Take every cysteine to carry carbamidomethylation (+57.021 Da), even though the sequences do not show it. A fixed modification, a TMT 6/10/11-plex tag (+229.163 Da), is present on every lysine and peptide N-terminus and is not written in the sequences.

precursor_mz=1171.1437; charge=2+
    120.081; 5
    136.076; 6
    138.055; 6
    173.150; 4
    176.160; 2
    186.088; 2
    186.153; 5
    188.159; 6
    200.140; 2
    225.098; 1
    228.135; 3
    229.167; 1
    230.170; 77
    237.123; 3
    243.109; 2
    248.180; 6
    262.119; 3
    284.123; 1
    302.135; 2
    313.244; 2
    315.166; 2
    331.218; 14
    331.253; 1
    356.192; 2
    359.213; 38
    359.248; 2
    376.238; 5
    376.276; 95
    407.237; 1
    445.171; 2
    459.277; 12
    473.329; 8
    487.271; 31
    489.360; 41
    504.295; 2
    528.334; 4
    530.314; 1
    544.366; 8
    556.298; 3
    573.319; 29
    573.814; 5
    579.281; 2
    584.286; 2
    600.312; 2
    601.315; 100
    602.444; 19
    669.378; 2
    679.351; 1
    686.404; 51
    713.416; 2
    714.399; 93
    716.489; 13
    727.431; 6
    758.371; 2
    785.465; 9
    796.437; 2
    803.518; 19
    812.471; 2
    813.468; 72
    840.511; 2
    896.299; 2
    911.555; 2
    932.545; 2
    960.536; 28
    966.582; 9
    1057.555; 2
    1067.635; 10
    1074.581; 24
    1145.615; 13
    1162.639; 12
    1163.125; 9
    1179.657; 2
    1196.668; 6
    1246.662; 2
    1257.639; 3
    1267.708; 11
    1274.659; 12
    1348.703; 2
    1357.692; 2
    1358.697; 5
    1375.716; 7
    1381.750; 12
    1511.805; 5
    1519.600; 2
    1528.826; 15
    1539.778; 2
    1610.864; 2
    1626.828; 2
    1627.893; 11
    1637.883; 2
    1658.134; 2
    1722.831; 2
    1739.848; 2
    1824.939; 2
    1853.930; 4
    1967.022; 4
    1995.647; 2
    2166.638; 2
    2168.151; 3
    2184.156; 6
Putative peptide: EQNIVFNAETYSNLIK, 99%
Modified residues: only the fixed ones | Calculated mass: 2340.2731 Da | Mass error: -0.1 ppm | Backbone bonds with an ion: 15 of 15 | Protein match: Leucine-rich PPR motif-containing protein, mitochondrial (LRPPRC, P42704) | Position in protein: 1060-1075 | Protein's organism: Homo sapiens
Peak labels: y1 = 376.28; y2 = 489.36; y3 = 602.44; y4 = 716.49; y5 = 803.52; y6 = 966.58; y7 = 1067.64; y8 = 1196.67; y9 = 1267.71; y10 = 1381.75; y11 = 1528.83; y12 = 1627.89; b1 = 359.21; b2 = 487.27; b3 = 601.32; b4 = 714.40; b5 = 813.47; b6 = 960.54; b7 = 1074.58; b8 = 1145.62; b9 = 1274.66; b10 = 1375.72; b13 = 1739.85; y1-NH3 = 359.25; y8-NH3 = 1179.66; y11-NH3 = 1511.81; y12-NH3 = 1610.86; b3-NH3 = 584.29; b5-NH3 = 796.44; b7-NH3 = 1057.56; b9-NH3 = 1257.64; b10-H2O = 1357.69; b13-NH3 = 1722.83; a1 = 331.22; a2 = 459.28; a3 = 573.32; a4 = 686.40; a6 = 932.55; a9 = 1246.66; parent-NH3²⁺ = 1162.64; NA internal = 186.09; NI-CO internal = 200.14; NI internal = 228.14; QN internal = 243.11; FN internal = 262.12; AET-H2O internal = 284.12; AET internal = 302.14; SNL internal = 315.17; QNI internal = 356.19; imm F = 120.08; imm Y = 136.08; cleaved tag = 230.17

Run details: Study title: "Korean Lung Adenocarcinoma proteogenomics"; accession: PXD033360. The sample analysed here came from Homo sapiens. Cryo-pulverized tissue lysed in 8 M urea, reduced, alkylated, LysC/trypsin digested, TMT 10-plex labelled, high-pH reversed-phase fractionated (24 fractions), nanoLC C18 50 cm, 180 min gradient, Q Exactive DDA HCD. Conditions of this sample: material: lung tissue; clinical group: never-smoker lung adenocarcinoma without EGFR or ALK alteration; extract: tryptic peptides, high-pH reversed-phase fraction, global proteome; fraction: 20. The sample was digested using trypsin. The instrument in this experiment was Q Exactive; ions were fragmented by HCD.